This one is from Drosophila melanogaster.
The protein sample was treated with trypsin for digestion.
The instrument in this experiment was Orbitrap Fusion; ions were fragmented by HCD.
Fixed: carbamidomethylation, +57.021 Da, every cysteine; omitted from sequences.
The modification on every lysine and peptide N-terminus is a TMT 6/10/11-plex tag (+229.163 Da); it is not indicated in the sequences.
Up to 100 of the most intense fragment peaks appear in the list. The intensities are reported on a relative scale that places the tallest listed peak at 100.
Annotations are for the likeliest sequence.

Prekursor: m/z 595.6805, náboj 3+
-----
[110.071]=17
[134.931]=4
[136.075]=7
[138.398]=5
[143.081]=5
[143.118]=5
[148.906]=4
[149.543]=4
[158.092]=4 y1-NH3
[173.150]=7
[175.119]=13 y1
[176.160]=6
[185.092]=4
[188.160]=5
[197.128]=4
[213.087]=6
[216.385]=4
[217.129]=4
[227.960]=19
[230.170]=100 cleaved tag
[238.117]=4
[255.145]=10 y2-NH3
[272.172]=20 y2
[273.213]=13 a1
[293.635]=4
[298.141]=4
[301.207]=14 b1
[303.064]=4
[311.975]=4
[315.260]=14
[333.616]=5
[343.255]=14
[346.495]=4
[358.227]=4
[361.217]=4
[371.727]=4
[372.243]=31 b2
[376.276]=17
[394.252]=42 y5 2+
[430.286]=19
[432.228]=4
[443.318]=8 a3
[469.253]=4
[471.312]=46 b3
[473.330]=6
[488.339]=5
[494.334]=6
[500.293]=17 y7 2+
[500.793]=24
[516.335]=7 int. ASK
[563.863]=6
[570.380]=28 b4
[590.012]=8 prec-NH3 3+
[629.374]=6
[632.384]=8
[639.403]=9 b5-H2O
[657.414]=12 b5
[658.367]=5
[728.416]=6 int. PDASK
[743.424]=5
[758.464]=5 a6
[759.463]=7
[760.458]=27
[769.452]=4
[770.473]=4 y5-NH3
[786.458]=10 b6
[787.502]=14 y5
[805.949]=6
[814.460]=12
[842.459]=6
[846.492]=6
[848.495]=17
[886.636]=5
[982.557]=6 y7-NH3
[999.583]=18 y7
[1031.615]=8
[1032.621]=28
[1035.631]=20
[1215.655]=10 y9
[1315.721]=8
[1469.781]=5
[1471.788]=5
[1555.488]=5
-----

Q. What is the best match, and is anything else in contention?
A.
1. AAVVSEPDASKPR: almost certain, 99%

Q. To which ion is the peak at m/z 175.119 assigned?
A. m/z 175.119 corresponds to y1, i.e. the last residue (R), charge 1+.

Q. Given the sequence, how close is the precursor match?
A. A theoretical m/z of 595.6805 puts the error at -0.1 ppm.

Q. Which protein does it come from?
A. Bazooka, isoform B (baz, Q0KHR3), residues 1143 to 1155.

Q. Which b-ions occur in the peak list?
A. b1, b2, b3, b4, b5 and b6.